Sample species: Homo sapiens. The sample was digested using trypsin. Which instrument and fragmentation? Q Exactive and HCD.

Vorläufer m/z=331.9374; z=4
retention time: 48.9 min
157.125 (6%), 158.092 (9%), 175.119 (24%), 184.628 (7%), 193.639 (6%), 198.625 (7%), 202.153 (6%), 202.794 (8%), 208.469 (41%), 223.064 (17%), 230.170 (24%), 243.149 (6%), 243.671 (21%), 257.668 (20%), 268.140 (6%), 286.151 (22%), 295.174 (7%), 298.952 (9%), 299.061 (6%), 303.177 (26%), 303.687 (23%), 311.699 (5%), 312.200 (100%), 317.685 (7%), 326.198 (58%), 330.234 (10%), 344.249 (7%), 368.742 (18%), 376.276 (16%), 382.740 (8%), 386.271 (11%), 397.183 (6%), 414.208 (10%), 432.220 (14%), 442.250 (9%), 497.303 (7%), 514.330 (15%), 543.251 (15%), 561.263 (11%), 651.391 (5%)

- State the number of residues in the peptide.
  8 residues long.

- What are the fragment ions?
  175.12 y1, 303.18 y2, 432.22 y3, 561.26 y4, 386.27 b1, 193.64 b1++, 514.33 b2, 257.67 b2++, 651.39 b3, 326.20 b3++, 382.74 b4++, 158.09 y1-NH3, 286.15 y2-NH3, 414.21 y3-H2O, 543.25 y4-H2O, 497.30 b2-NH3, 317.69 b3-NH3++, 442.25 parent+++, 230.17 whole tag

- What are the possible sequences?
  [TMT6plex]-RQHLEEQR
Match probability: 99%

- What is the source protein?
  Protein FAM50B (FAM50B, Q9Y247), residues 91 to 98.

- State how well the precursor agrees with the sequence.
  m/z calculated: 331.9375. Resulting error: -0.4 ppm.